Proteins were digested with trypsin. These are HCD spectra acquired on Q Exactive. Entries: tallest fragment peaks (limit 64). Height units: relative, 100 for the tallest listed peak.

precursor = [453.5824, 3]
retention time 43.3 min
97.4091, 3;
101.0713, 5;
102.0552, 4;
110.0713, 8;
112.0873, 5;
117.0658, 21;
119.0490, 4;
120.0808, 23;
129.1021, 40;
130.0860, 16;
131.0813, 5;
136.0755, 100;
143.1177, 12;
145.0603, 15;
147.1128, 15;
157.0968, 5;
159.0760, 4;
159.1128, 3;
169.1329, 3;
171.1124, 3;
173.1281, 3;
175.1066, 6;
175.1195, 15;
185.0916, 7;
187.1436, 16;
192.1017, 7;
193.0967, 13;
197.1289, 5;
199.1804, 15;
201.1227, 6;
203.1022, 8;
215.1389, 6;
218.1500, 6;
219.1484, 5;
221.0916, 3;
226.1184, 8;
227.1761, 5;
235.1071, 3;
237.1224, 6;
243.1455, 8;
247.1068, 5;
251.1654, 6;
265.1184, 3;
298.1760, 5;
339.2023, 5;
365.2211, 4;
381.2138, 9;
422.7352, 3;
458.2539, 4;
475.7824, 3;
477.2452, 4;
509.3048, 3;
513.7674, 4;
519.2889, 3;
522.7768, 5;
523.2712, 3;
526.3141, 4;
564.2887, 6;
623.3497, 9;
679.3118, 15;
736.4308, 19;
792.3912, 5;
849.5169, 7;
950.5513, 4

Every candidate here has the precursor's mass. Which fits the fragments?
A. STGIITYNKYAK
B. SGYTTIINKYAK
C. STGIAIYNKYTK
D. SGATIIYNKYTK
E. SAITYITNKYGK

B = SGYTTIINKYAK. Matched b and y ion counts: 5 for A, 11 for B, 1 for C, 2 for D and 2 for E.

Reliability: secure, 99%
Peaks accounted for: 117.0658 is a2; 129.1021 is y1-H2O; 130.0860 is y1-NH3; 136.0755 is Imm-Y; 145.0603 is b2; 147.1128 is y1; 175.1066 is internal TT-CO; 185.0916 is internal TT-H2O; 187.1436 is internal TI-CO; 193.0967 is internal GY-CO; 197.1289 is internal TI-H2O; 199.1804 is internal II-CO; 201.1227 is y2-NH3; 203.1022 is internal TT; 215.1389 is internal TI; 218.1500 is y2; 221.0916 is internal GY; 227.1761 is internal II; 235.1071 is internal YA; 237.1224 is internal YT-CO; 243.1455 is internal NK; 247.1068 is internal YT-H2O; 265.1184 is internal YT; 381.2138 is y3; 475.7824 is y8^2; 477.2452 is internal NKYA; 509.3048 is y4; 519.2889 is internal INKY; 526.3141 is y9^2; 623.3497 is y5; 736.4308 is y6; 849.5169 is y7; 950.5513 is y8